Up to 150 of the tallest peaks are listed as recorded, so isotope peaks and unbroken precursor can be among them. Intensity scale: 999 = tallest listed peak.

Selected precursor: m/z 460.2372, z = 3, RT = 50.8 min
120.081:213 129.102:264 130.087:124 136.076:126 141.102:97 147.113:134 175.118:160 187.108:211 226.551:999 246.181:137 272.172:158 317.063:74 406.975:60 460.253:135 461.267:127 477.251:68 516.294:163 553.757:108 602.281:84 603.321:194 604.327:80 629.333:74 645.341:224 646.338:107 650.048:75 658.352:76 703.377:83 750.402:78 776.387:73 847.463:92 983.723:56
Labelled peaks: 175.118 [y1 +R], 272.172 [y2 +P], 516.294 [y4 +MI], 645.341 [y5 +E], 776.387 [y6 +M], 603.321 [b6], 120.081 [immonium F], 604.327 [b6 isotope]
Plausible peptides:
1. KANAFAMEMIPR (confidence 0.90)
Elemental formula: C60H99N17O16S2
Calculated mass: 1377.6897 Da
Precursor error: +0.0 ppm
Bond coverage: 5 of 11
Stretches of unproven order: K1-A6, M9-I10

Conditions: Derived from Fomitopsis pinicola. Proteolysis: trypsin. Spectra were acquired on Orbitrap Exploris 480.